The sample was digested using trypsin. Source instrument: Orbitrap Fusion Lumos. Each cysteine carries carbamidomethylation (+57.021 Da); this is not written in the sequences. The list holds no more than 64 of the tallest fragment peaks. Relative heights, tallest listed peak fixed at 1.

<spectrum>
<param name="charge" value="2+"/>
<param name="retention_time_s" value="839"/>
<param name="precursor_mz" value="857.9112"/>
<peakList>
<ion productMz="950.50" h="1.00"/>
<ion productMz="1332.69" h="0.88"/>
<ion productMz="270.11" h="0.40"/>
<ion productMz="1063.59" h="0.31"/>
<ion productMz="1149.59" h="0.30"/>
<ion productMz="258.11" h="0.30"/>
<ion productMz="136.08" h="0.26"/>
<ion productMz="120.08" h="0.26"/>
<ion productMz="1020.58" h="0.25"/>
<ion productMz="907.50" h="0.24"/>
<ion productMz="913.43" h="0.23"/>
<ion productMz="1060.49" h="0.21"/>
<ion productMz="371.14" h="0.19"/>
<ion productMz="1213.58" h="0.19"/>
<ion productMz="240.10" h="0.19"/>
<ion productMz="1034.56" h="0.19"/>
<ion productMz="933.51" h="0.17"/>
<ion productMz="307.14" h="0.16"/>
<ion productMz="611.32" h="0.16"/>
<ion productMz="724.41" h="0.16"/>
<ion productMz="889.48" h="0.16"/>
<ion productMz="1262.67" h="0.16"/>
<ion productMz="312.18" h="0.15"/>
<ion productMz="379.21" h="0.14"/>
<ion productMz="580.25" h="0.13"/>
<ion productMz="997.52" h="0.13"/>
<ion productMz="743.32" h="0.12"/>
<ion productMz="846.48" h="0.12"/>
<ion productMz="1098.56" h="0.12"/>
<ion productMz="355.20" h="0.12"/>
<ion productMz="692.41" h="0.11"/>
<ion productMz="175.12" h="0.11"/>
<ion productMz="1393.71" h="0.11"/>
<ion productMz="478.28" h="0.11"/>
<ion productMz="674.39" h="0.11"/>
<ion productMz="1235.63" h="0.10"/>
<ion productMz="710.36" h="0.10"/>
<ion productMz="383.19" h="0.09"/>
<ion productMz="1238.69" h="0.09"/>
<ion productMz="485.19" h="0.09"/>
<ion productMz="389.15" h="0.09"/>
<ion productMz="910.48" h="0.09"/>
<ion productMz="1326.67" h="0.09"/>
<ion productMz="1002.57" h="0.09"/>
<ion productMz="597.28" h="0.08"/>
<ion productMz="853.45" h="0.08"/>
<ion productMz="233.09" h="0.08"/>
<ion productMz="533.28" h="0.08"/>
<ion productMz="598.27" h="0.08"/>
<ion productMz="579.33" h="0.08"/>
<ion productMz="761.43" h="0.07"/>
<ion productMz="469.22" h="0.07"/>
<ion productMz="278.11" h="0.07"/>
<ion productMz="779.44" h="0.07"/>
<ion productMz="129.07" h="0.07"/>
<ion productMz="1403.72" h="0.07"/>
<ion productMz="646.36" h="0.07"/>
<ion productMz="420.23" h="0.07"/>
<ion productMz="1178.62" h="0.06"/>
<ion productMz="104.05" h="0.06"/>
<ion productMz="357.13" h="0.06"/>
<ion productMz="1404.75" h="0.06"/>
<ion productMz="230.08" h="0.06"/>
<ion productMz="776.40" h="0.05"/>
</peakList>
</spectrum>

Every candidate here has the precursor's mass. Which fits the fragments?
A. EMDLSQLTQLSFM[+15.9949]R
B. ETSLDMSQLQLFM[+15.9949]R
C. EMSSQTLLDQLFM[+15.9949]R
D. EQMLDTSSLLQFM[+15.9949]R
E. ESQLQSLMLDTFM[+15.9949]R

D fits best.

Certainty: confident
Fragment ions:
* 1149.59 = y10-CH4SO
* 258.11 = b2
* 120.08 = imm F
* 371.14 = b3-H2O
* 1213.58 = y10
* 240.10 = b2-H2O
* 1034.56 = y9-CH4SO
* 933.51 = y8-CH4SO
* 1262.67 = y11-CH4SO
* 580.25 = y4-NH3
* 997.52 = y8
* 846.48 = y7-CH4SO
* 1098.56 = y9
* 175.12 = y1
* 1393.71 = y12-CH4SO
* 710.36 = y5
* 389.15 = b3
* 910.48 = y7
* 1326.67 = y11
* 597.28 = y4
* 533.28 = y4-CH4SO
* 469.22 = y3
* 646.36 = y5-CH4SO
* 104.05 = imm M